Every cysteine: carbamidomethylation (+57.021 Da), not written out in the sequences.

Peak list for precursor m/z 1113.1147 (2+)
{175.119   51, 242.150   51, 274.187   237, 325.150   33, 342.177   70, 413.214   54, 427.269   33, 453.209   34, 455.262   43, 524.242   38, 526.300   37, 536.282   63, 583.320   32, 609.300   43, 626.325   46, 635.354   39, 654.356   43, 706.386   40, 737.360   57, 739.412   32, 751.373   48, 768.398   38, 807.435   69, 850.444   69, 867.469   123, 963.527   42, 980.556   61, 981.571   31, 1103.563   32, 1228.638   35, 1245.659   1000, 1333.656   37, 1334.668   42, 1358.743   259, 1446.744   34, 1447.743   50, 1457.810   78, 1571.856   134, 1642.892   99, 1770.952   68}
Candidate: IQGGVQANVIPNNITAVFDVR (high)
Modifications: none
Chemical formula: C98H161N29O30
Monoisotopic mass: 2224.1964 Da
Precursor mass error: +8.3 ppm
Intensity explained: 84%
Cleavages seen: 13 of 20
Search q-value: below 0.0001
From protein: N-acyl-aliphatic-L-amino acid amidohydrolase (A0A7M7R4K2)
Location: 256-276
Organism: Nasonia vitripennis
Peak assignments:
{175.119   51 [y1], 242.150   51 [b2], 274.187   237 [y2], 325.150   33 [none], 342.177   70 [NNI internal], 413.214   54 [VQAN internal], 427.269   33 [a5], 453.209   34 [none], 455.262   43 [b5], 524.242   38 [none], 526.300   37 [none], 536.282   63 [y4], 583.320   32 [b6], 609.300   43 [none], 626.325   46 [none], 635.354   39 [y5], 654.356   43 [b7], 706.386   40 [y6], 737.360   57 [none], 739.412   32 [none], 751.373   48 [b8-NH3], 768.398   38 [b8], 807.435   69 [y7], 850.444   69 [b9-NH3], 867.469   123 [b9], 963.527   42 [b10-NH3], 980.556   61 [b10], 981.571   31 [none], 1103.563   32 [none], 1228.638   35 [y11-NH3], 1245.659   1000 [y11], 1333.656   37 [none], 1334.668   42 [none], 1358.743   259 [y12], 1446.744   34 [none], 1447.743   50 [none], 1457.810   78 [y13], 1571.856   134 [y14], 1642.892   99 [y15], 1770.952   68 [y16]}

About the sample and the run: The sample was sourced from Nasonia vitripennis. The digesting enzyme was trypsin. The instrument used was Q Exactive HF.